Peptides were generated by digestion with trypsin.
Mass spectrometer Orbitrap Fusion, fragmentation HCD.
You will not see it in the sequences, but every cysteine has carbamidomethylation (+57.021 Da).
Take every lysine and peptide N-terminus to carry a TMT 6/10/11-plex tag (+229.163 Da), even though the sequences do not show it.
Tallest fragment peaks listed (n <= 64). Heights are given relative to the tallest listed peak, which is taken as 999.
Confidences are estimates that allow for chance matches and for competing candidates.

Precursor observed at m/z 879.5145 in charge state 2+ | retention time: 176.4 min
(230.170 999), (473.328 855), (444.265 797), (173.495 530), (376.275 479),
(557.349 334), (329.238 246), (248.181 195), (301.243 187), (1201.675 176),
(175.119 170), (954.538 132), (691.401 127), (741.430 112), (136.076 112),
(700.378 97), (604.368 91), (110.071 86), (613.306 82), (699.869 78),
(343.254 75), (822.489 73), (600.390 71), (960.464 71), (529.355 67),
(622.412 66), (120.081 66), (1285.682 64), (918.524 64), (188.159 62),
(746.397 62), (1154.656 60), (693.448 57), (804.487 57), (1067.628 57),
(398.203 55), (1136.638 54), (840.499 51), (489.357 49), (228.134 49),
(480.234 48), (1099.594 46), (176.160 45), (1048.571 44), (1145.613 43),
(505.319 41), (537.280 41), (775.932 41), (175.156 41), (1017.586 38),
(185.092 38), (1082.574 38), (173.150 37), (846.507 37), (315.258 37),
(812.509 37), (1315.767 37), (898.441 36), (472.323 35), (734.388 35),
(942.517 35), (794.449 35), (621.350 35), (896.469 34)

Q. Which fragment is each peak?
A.
376.275 → y(1)
473.328 → y(2)
604.368 → y(3)
691.401 → y(4)
804.487 → y(5)
918.524 → y(6)
1017.586 → y(7)
1201.675 → y(9)
329.238 → b(1)
444.265 → b(2)
557.349 → b(3)
741.430 → b(5)
840.499 → b(6)
954.538 → b(7)
1067.628 → b(8)
1154.656 → b(9)
822.489 → b(6)-H2O
1136.638 → b(9)-H2O
301.243 → a(1)
529.355 → a(3)
812.509 → a(6)
185.092 → internal PS
228.134 → internal NL
398.203 → internal PSVN
230.170 → whole tag

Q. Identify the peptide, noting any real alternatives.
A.
- VDLPSVNLSMPK - 0.99